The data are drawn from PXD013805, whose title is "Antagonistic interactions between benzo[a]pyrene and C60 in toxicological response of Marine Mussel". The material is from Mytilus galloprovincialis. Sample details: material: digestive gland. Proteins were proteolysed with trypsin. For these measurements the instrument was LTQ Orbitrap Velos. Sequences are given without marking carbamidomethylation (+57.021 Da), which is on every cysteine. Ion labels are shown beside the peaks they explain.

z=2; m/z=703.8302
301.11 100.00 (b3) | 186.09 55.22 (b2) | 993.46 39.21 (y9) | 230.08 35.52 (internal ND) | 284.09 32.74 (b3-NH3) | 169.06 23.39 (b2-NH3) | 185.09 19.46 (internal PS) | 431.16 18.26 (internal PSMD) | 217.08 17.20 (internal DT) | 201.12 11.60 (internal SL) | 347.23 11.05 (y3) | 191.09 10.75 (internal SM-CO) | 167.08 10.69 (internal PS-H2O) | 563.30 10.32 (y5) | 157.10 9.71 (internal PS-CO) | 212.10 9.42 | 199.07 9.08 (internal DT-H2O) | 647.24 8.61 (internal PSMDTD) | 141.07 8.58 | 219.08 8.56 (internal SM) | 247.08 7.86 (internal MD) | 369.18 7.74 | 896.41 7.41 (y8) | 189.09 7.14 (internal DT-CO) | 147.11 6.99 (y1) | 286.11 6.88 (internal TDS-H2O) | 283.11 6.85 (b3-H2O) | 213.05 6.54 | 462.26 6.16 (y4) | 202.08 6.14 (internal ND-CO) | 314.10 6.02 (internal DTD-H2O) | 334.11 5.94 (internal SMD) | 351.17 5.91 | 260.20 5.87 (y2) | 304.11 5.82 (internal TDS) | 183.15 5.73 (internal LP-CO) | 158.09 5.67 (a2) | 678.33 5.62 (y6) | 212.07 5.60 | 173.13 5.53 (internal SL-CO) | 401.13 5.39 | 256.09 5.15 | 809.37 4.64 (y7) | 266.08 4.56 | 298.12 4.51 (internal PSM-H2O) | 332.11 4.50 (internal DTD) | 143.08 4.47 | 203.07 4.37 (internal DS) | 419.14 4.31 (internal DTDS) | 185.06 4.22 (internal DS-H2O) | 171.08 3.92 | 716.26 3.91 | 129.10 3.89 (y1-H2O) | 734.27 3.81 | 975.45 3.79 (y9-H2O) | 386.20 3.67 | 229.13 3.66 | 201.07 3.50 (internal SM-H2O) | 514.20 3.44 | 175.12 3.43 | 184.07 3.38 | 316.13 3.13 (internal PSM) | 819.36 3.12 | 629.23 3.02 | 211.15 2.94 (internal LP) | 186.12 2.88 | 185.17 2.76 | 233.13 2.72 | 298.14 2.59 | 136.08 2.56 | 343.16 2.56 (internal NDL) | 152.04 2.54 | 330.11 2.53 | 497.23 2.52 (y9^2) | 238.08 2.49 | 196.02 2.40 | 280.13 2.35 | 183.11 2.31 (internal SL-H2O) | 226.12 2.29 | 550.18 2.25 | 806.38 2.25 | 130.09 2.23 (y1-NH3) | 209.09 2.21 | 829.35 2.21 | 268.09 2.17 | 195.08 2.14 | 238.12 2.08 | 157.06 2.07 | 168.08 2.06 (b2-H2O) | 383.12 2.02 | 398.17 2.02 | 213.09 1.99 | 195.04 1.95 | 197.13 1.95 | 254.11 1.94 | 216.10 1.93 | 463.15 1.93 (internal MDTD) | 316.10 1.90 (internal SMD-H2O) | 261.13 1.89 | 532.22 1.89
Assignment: ANDLPSMDTDSLK
Probability correct: 99%
Other possibilities: n/a
Chemical formula: C57H95N15O24S; Monoisotopic mass: 1405.6395 Da; Precursor error: +4.5 ppm; Intensity explained: 79%; Backbone bonds with an ion: 11 of 12; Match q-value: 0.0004; Neutral mass: 1405.646 Da; Order taken from the database: A1-N2